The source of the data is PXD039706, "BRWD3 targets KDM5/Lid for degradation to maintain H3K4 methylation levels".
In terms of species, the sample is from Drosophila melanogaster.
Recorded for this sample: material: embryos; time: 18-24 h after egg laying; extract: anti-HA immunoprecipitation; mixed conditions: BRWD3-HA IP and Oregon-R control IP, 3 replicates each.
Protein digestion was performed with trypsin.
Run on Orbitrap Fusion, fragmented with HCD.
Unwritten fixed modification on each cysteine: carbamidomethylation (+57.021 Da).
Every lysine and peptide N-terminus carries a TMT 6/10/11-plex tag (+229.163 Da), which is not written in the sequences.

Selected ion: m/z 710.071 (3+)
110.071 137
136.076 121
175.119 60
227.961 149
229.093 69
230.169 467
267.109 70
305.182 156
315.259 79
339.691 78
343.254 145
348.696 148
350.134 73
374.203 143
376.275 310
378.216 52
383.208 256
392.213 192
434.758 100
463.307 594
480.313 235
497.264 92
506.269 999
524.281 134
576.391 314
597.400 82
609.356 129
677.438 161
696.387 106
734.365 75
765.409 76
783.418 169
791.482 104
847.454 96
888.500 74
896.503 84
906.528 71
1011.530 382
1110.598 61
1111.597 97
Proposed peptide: IHESSIDVLNNTLSK, confident
PTMs: only the fixed ones; Chemical formula: C87[13C]8H160N22[15N]2O30; Calculated monoisotopic mass: 2127.1941 Da; Protein match: Kinesin-like protein (pav, Q8SXT9); Position in protein: 592-606; Neutral mass: 2127.191 Da; Residues the ladder does not order: L9-N10
Marked peaks: {"506.269": "b7++", "463.307": "y2", "230.169": "cleaved tag", "1011.530": "b7", "576.391": "y3", "376.275": "y1", "383.208": "b5-H2O++", "480.313": "b2", "392.213": "b5++", "783.418": "b5", "677.438": "y4", "305.182": "b3++", "348.696": "b4++", "343.254": "b1", "110.071": "imm. H", "609.356": "b3", "696.387": "b4", "791.482": "y5", "497.264": "b7-H2O++", "896.503": "b6", "315.259": "a1", "339.691": "b4-H2O++", "765.409": "b5-H2O", "888.500": "y6-NH3", "267.109": "int(HE)", "229.093": "int(NN)", "1110.598": "b8"}